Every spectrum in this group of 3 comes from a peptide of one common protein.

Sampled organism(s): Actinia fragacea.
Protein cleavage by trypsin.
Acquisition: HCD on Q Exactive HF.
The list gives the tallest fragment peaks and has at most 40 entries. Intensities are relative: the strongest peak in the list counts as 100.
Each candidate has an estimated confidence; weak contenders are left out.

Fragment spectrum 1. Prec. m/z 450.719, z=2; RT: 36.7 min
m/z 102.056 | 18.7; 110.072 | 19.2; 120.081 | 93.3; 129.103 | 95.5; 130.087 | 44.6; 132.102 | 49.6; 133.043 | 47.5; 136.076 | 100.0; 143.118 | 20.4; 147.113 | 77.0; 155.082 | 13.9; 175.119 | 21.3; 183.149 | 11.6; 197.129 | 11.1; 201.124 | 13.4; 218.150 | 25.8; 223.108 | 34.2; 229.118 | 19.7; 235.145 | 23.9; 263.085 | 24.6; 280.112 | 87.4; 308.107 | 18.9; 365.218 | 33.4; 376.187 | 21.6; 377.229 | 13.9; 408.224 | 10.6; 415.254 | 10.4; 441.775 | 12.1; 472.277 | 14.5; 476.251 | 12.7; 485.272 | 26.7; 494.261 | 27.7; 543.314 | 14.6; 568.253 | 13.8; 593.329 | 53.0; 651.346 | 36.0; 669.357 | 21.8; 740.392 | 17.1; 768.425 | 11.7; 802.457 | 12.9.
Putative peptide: C(+57.02)FVEFAK
Certainty: firm, 99%
Identified fragments: immonium E at 102.06, immonium F at 120.08, y1-18 at 129.10, y1-17 at 130.09, a1 at 133.04, y1 at 147.11, y2-17 at 201.12, y2 at 218.15, internal-VE at 229.12, a2 at 280.11, b2 at 308.11, y3 at 365.22, internal-FVE at 376.19, y4-18 at 476.25, y4 at 494.26, y5 at 593.33, y6 at 740.39

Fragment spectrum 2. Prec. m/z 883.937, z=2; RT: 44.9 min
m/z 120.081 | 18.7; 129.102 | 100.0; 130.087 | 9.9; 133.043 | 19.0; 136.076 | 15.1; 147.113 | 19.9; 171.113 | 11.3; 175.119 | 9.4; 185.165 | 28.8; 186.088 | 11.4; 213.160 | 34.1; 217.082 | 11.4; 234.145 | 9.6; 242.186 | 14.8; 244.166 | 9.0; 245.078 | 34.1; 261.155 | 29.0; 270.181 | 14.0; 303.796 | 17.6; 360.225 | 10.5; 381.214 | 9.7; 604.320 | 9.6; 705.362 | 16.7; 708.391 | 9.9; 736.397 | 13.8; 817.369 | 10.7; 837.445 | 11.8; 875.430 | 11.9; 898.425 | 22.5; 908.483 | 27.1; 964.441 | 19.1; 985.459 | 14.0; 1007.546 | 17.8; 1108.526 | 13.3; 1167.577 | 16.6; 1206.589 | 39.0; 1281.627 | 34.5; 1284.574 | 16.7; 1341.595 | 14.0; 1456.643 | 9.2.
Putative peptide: DELKNC(+57.02)VATATGFVNK
Certainty: good, 90%
Identified fragments: immonium F at 120.08, y1-18 at 129.10, y1-17 at 130.09, immonium C(cam) at 133.04, y1 at 147.11, a2 at 217.08, b2 at 245.08, y2 at 261.16, y3 at 360.23, y13^2+ at 705.36, y7 at 736.40, y8 at 837.45, precursor-17^2+ at 875.43, y9 at 908.48, y10 at 1007.55, y11 at 1167.58, y12 at 1281.63

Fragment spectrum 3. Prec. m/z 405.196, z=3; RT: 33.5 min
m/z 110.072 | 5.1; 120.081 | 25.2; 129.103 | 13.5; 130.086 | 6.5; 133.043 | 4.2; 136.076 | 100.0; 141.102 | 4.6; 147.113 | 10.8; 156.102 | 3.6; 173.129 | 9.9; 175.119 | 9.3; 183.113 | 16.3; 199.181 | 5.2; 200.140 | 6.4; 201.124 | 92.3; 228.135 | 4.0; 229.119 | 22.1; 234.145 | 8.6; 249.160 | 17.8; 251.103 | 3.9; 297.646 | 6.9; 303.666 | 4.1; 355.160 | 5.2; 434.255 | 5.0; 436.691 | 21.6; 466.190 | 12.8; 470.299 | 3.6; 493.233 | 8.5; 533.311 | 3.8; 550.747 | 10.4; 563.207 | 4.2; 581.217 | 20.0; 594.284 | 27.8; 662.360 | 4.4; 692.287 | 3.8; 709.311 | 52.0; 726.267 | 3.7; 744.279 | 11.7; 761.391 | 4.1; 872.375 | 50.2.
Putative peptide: IDLYDC(+57.02)MRK
Certainty: firm, 99%
Identified fragments: y1-18 at 129.10, y1-17 at 130.09, immonium C(cam) at 133.04, immonium Y at 136.08, y1 at 147.11, a2 at 201.12, b2 at 229.12, y4^2+ at 297.65, y5^2+ at 355.16, y3 at 434.26, y6^2+ at 436.69, y7^2+ at 493.23, y8^2+ at 550.75, internal-DC(+57.02)MR at 563.21, y4 at 594.28, y5-17 at 692.29, y5 at 709.31, y6 at 872.38

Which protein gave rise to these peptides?
Uncharacterized protein LOC116303925 (LOC116303925, A0A6P8IT01, Actinia tenebrosa).

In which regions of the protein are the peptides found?
IDLYDCMRK (45-53), DELKNCVATATGFVNK (85-100), CFVEFAK (103-109).

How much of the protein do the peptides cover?
Coverage: 32 of 313 residues, 10%.